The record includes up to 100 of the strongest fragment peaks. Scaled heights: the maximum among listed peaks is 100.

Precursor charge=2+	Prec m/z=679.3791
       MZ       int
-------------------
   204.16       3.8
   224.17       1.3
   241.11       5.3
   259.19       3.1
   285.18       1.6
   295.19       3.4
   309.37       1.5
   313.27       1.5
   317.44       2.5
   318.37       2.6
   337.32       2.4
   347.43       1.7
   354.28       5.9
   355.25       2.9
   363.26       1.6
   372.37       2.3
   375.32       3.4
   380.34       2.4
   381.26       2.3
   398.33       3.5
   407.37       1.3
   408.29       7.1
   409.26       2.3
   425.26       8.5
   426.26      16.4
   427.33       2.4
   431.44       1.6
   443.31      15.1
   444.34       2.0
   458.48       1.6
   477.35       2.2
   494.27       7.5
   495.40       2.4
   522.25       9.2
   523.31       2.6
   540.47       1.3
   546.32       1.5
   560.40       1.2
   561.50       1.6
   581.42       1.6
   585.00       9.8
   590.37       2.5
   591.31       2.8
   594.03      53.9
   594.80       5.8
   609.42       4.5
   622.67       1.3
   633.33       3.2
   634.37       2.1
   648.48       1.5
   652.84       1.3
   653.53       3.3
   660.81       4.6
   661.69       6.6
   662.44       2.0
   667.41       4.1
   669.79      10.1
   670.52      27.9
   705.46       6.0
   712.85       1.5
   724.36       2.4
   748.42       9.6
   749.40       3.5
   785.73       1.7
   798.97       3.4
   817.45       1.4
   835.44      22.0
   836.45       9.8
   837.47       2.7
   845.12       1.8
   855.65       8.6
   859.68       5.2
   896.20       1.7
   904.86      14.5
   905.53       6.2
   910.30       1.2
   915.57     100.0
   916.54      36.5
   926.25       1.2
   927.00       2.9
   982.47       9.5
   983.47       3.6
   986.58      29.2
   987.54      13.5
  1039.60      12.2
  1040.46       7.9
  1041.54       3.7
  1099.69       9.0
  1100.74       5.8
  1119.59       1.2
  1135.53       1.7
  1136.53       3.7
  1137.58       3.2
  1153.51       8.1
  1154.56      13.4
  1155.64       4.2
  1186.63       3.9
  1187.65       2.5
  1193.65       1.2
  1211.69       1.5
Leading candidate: NGSLAPLGSMLIGK (confidence 99%)
Modified residues: none
Calculated mass: 1356.7435 Da
Share of listed intensity explained: 59%
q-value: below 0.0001
Stretches of unproven order: N1-G2, P6-L7, G8-L11
Matched peaks: 204.16 -> y2+ +GK, 705.46 -> y7+, 915.57 -> y9+ +PL, 986.58 -> y10+ +A, 1099.69 -> y11+ +L, 1186.63 -> y12+ +S, 594.03 -> y12++, 259.19 -> b3+ +NGS, 443.31 -> b5+ +LA, 653.53 -> b7+ +PL, 1041.54 -> b11+, 1154.56 -> b12+ +I, 1211.69 -> b13+ +G, 585.00 -> y12-H2O++, 241.11 -> b3-H2O+, 354.28 -> b4-H2O+, 425.26 -> b5-H2O+, 426.26 -> b5-NH3+, 522.25 -> b6-H2O+, 670.52 -> precursor-H2O++, 427.33 -> b5-NH3+ isotope, 444.34 -> b5+ isotope, 916.54 -> y9+ isotope, 987.54 -> y10+ isotope, 1100.74 -> y11+ isotope, 1155.64 -> b12+ isotope, 1187.65 -> y12+ isotope

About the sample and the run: The study covers Bathymodiolus thermophilus and Bathymodiolus azoricus. Sample conditions: material: gill tissue. For digestion, trypsin was used. Low-resolution MS/MS; allow 0.5 m/z on fragment masses.